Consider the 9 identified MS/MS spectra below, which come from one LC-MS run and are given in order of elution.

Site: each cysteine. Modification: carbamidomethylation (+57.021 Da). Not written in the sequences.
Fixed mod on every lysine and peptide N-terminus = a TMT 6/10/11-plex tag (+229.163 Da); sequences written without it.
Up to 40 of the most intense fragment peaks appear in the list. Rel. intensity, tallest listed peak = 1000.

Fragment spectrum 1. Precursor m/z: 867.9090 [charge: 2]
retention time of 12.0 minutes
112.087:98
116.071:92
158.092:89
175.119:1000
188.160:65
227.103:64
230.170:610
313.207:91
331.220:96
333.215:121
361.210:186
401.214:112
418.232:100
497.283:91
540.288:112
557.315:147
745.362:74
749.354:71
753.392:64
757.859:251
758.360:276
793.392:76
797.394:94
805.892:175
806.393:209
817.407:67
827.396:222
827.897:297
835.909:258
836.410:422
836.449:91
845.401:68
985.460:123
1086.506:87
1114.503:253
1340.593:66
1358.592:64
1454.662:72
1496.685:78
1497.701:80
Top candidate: MGPSGGEGM[+15.9949]EPERR
Estimated probability: 90%
Competing matches: none in contention
PTMs: oxidation on M9 | Formula: C66[13C]4H116N21[15N]O25S2 | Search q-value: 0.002 | Source protein: LIM and SH3 domain protein 1 (LASP1, Q14847) | Position in protein: 131-144 | Protein's organism: Homo sapiens | Precursor neutral mass: 1733.803 Da
Interpreted peaks:
- 112.09: immonium R-NH3
- 158.09: y1-NH3
- 175.12: y1
- 230.17: tag ion
- 313.21: y2-H2O
- 331.22: y2
- 333.22: a1
- 361.21: b1
- 418.23: b2
- 540.29: y4-NH3
- 557.32: y4
- 817.41: a7
- 827.40: b7-H2O
- 835.91: precursor-CH4SO 2+
- 836.41: precursor-CH4SO 2+ isotope
- 845.40: b7
- 985.46: b9-CH4SO
- 1114.50: b10-CH4SO
- 1340.59: b12-CH4SO

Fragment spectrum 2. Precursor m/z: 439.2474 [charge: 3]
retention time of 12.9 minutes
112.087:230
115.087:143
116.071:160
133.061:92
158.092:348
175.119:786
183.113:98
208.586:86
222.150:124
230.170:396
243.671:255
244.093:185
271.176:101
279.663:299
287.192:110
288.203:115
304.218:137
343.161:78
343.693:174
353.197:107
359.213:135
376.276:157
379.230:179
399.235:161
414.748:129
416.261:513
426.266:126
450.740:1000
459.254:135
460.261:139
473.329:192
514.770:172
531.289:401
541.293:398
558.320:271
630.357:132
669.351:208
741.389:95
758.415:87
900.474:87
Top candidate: GRDQVDQLR
Estimated probability: 99%
Competing matches: none in contention
PTMs: only the fixed ones | Formula: C51[13C]4H95N18[15N]O18 | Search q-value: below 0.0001 | Source protein: Cingulin (CGN, Q9P2M7) | Position in protein: 995-1003 | Protein's organism: Homo sapiens | Precursor neutral mass: 1314.720 Da
Interpreted peaks:
- 112.09: immonium R-NH3
- 158.09: y1-NH3
- 175.12: y1
- 222.15: b2 2+
- 230.17: tag ion
- 244.09: int. DQ
- 271.18: y2-NH3
- 279.66: b3 2+
- 287.19: b1
- 288.20: y2
- 343.16: int. DQV
- 343.69: b4 2+
- 399.24: y3-NH3
- 416.26: y3
- 426.27: b2-NH3
- 450.74: b6 2+
- 514.77: b7 2+
- 531.29: y4
- 541.29: b3-NH3
- 558.32: b3
- 630.36: y5
- 669.35: b4-NH3
- 741.39: y6-NH3
- 758.42: y6
- 900.47: b6

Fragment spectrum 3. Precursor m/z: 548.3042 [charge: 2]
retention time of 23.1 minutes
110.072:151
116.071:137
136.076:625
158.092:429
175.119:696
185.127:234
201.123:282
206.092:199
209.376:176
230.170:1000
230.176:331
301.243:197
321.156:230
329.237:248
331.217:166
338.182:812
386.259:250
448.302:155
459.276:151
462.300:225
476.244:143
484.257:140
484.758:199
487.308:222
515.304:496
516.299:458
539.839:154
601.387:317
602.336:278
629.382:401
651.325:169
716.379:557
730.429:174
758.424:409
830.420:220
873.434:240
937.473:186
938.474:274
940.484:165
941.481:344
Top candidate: TQGLEYR
Estimated probability: 99%
Competing matches: none in contention
PTMs: only the fixed ones | Formula: C45[13C]4H79N12[15N]O15 | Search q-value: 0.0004 | Source protein: Zinc finger and BTB domain-containing protein 7B (ZBTB7B, O15156) | Position in protein: 40-46 | Protein's organism: Homo sapiens | Precursor neutral mass: 1094.594 Da
Interpreted peaks:
- 136.08: immonium Y
- 158.09: y1-NH3
- 175.12: y1
- 230.17: tag ion
- 321.16: y2-NH3
- 331.22: b1
- 338.18: y2
- 459.28: b2
- 516.30: b3
- 601.39: a4
- 629.38: b4
- 730.43: a5
- 758.42: b5

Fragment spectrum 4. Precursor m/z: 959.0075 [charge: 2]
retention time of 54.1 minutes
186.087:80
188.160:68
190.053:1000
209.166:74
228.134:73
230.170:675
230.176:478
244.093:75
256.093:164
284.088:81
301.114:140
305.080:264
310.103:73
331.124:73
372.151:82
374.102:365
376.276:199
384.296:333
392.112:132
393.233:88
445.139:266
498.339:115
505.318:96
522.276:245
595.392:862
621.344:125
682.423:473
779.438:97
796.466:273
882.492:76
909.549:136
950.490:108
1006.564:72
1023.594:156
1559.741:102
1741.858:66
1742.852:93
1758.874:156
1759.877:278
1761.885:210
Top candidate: YEVFRTEEEEK
Estimated probability: 90%
Competing matches: none in contention
PTMs: only the fixed ones | Formula: C80[13C]8H135N17[15N]2O28 | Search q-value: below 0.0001 | Source protein: Ubiquitin carboxyl-terminal hydrolase isozyme L3 (UCHL3, P15374) | Position in protein: 62-72 | Protein's organism: Homo sapiens | Precursor neutral mass: 1916.000 Da
Interpreted peaks:
- 230.17: tag ion
- 376.28: y1
- 393.23: b1
- 505.32: y2
- 522.28: b2
- 621.34: b3
- 950.49: precursor-NH3 2+

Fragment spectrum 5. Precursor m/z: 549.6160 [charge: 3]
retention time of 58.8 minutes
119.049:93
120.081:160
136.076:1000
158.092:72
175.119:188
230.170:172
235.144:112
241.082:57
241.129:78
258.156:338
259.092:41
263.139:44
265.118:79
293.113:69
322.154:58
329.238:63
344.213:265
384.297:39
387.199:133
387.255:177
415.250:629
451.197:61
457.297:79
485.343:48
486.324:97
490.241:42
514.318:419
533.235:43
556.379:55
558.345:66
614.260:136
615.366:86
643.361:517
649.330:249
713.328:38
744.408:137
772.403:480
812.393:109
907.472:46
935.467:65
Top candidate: VQTLNEQDWER
Estimated probability: 90%
Competing matches: none in contention
PTMs: only the fixed ones | Formula: C68[13C]4H112N19[15N]O24 | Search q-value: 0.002 | Source protein: Liprin-alpha-1 (PPFIA1, Q13136) | Position in protein: 570-580 | Protein's organism: Homo sapiens | Precursor neutral mass: 1645.826 Da
Interpreted peaks:
- 158.09: y1-NH3
- 175.12: y1
- 230.17: tag ion
- 329.24: b1
- 457.30: b2
- 490.24: y3
- 558.35: b3
Further peaks fit a co-eluting peptide: NAVEEYVYEM[+15.9949]R, 3+, precursor 549.93. Ions: y2 322.15, b2 415.25, y3 451.20, b3 514.32, y4 614.26, b4 643.36, y5 713.33, b5 772.40, b6 935.47

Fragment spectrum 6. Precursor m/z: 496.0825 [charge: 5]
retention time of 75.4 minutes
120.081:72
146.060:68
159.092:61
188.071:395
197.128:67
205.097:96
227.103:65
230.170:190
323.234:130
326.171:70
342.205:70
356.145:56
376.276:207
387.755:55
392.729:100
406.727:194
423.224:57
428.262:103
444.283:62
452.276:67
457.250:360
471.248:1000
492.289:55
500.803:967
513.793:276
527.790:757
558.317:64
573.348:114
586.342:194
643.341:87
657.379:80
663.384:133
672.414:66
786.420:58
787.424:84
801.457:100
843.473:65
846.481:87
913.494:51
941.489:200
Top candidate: RAPEEELPPLDPEEIRK
Estimated probability: 99%
Competing matches: none in contention
PTMs: only the fixed ones | Formula: C104[13C]8H184N26[15N]2O34 | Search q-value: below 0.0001 | Source protein: Ribonucleoprotein PTB-binding 1 (RAVER1, Q8IY67) | Position in protein: 30-46 | Protein's organism: Homo sapiens | Precursor neutral mass: 2475.376 Da
Interpreted peaks:
- 227.10: int. PE
- 230.17: tag ion
- 323.23: y3 2+
- 326.17: int. PLD
- 342.21: b4 2+
- 356.15: int. PEE
- 376.28: y1
- 387.76: y4 2+
- 406.73: b5 2+
- 423.22: int. PPLD
- 452.28: y5 2+
- 471.25: b6 2+
- 492.29: y6-NH3 2+
- 500.80: y6 2+
- 527.79: b7 2+
- 558.32: y7 2+
- 663.38: y9 2+
- 787.42: b12 2+
- 913.49: a6
- 941.49: b6

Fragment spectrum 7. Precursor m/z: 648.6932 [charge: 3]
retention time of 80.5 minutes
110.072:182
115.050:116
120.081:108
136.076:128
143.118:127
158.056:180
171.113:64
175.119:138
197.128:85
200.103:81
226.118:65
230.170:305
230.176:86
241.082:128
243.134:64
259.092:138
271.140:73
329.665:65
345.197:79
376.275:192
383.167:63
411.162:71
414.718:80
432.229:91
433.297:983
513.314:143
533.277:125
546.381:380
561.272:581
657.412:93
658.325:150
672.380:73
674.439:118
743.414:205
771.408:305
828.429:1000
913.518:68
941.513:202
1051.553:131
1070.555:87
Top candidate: DSEPLGIEEAQIGK
Estimated probability: 99%
Competing matches: none in contention
PTMs: only the fixed ones | Formula: C79[13C]8H144N18[15N]2O29 | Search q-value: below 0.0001 | Source protein: DNA-directed RNA polymerase I subunit RPA1 (POLR1A, O95602) | Position in protein: 239-252 | Protein's organism: Homo sapiens | Precursor neutral mass: 1943.058 Da
Interpreted peaks:
- 143.12: int. LG-CO
- 171.11: int. LG
- 200.10: int. AQ
- 230.17: tag ion
- 241.08: int. EE-H2O
- 243.13: int. IE
- 259.09: int. EE
- 345.20: b1
- 376.28: y1
- 432.23: b2
- 433.30: y2
- 533.28: a3
- 546.38: y3
- 561.27: b3
- 657.41: y4-NH3
- 658.33: b4
- 674.44: y4
- 743.41: a5
- 771.41: b5
- 828.43: b6
- 913.52: a7
- 941.51: b7
- 1070.56: b8

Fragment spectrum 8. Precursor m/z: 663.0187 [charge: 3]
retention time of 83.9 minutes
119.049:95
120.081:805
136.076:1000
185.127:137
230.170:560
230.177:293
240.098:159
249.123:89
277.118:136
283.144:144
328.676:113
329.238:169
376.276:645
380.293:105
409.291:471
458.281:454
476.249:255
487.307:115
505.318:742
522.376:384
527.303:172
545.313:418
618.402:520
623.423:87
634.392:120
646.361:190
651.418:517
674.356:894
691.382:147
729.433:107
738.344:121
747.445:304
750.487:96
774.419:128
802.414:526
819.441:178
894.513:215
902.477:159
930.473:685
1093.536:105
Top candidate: VESEQQYFEIEK
Estimated probability: 99%
Competing matches: none in contention
PTMs: only the fixed ones | Formula: C84[13C]8H141N17[15N]2O29 | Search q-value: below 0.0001 | Source protein: Nucleoprotein TPR (TPR, P12270) | Position in protein: 48-59 | Protein's organism: Homo sapiens | Precursor neutral mass: 1986.034 Da
Interpreted peaks:
- 120.08: immonium F
- 136.08: immonium Y
- 230.17: tag ion
- 249.12: int. FE-CO
- 277.12: int. FE
- 329.24: b1
- 376.28: y1
- 458.28: b2
- 487.31: y2-H2O
- 505.32: y2
- 527.30: b3-H2O
- 545.31: b3
- 618.40: y3
- 646.36: a4
- 674.36: b4
- 729.43: y4-H2O
- 747.45: y4
- 774.42: a5
- 802.41: b5
- 894.51: y5
- 902.48: a6
- 930.47: b6
- 1093.54: b7

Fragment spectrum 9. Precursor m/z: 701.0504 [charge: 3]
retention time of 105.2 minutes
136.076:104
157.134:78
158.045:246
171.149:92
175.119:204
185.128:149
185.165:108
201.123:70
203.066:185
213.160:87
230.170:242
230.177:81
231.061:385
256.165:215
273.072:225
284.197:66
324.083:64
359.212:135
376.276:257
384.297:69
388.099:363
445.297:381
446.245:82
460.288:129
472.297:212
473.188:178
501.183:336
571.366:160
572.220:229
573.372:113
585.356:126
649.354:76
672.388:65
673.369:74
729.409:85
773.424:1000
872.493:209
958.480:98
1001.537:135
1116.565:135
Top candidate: EIVSDVIDGNEQLSVVR
Estimated probability: 99%
Competing matches: none in contention
PTMs: only the fixed ones | Formula: C87[13C]4H154N23[15N]O32 | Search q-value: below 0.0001 | Source protein: Echinoderm microtubule-associated protein-like 3 (EML3, Q32P44) | Position in protein: 671-687 | Protein's organism: Homo sapiens | Precursor neutral mass: 2100.129 Da
Interpreted peaks:
- 175.12: y1
- 230.17: tag ion
- 359.21: b1
- 460.29: y4
- 472.30: b2
- 571.37: b3
- 573.37: y5
- 773.42: b5
- 872.49: b6
- 1001.54: y9
- 1116.57: y10

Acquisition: The analysed material came from Homo sapiens. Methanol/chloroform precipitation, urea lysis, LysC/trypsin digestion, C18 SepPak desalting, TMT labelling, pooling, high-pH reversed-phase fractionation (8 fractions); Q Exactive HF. The proteins underwent trypsin digestion. The spectra come from Q Exactive HF, and fragmentation was by HCD.